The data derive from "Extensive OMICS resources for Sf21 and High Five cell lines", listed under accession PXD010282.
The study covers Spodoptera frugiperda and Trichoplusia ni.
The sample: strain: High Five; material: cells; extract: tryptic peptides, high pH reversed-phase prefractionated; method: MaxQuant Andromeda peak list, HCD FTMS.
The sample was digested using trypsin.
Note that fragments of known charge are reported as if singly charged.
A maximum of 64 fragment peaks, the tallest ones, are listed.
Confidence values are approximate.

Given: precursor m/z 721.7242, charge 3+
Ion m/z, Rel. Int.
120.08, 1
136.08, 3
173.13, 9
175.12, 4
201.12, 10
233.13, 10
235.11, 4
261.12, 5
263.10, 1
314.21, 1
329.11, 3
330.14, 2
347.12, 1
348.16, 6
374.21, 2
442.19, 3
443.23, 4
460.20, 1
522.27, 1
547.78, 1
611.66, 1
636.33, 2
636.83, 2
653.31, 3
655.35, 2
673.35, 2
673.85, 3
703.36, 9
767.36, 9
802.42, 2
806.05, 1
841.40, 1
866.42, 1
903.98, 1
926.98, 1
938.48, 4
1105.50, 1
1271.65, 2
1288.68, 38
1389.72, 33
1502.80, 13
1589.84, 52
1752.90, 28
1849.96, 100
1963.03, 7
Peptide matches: {"SLLPYSITPPRPPGPSEAQR": "99%"}
Modified residues: none
Elemental formula: C97H155N27O29
Precursor error: +1.1 ppm
Backbone bonds with an ion: 11 of 19
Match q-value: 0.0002
Neutral mass: 2162.151 Da
Stretches of unproven order: S1-L2, P12-E17, A18-Q19
Peaks accounted for: 136.08 is immonium Y, 173.13 is a2+, 175.12 is y1+, 201.12 is b2+, 233.13 is internal-PY-CO, 261.12 is internal-PY, 314.21 is b3+, 330.14 is internal-PYS-H2O, 348.16 is internal-PYS, 374.21 is y3+, 547.78 is y10++, 636.33 is y12-NH3++, 938.48 is y9+, 1271.65 is y12-NH3+, 1288.68 is y12+, 1389.72 is y13+, 1502.80 is y14+, 1589.84 is y15+, 1752.90 is y16+, 1849.96 is y17+, 1963.03 is y18+